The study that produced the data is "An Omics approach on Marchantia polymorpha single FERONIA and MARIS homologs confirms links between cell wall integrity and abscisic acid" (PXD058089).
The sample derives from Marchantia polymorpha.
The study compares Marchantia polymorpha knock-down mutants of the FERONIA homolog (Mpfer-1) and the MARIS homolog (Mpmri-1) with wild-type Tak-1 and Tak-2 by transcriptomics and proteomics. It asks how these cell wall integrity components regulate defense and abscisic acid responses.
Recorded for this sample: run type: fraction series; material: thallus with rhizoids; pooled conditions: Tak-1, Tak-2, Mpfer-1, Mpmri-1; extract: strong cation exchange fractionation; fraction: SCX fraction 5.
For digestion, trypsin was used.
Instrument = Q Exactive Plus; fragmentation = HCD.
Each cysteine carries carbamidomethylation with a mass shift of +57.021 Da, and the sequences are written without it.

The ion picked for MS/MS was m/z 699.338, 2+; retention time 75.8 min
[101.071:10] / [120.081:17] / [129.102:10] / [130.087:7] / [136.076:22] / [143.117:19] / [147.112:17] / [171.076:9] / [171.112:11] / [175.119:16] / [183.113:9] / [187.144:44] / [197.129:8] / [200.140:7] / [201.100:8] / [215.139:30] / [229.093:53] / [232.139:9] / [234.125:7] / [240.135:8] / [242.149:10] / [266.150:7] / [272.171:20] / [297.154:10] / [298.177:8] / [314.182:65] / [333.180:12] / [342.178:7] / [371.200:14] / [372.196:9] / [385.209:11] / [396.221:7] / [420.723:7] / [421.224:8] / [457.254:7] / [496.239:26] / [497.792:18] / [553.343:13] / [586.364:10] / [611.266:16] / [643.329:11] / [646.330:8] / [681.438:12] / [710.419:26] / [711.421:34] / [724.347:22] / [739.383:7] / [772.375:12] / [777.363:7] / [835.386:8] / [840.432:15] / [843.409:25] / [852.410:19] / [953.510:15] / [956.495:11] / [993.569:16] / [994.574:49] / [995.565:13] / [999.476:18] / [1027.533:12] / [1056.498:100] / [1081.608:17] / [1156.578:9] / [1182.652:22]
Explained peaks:
y1 +K	147.112
y3 +GE	333.180
y4 +Y	496.239
y5 +D	611.266
y6 +L	724.347
y7 +Q	852.410
y8 +F	999.476
y9 +G	1056.498
b4	229.093
b5 +I	342.178
y1-H2O	129.102
y1-NH3	130.087
y7-NH3	835.386
a4	201.100
a5	314.182
Q immonium	101.071
F immonium	120.081
Y immonium	136.076
First choice: GGGGIGFQLDYGEK
Match confidence: 99%
Also possible: -
Mods: none
Formula: C62H92N16O21
Monoisotopic mass: 1396.6623 Da
Matched intensity: 40%
Bond coverage: 9 of 13
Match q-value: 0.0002
Observed mass: 1396.661 Da
Likely interfering peptide: AAVEALAEWGQPR, charge 2, m/z 699.36; its peaks: y1 175.119, b3 242.149, y2 272.171, y4 457.254, y5 643.329, y6 772.375, y7 843.409, y8 956.495, y9 1027.533, y10 1156.578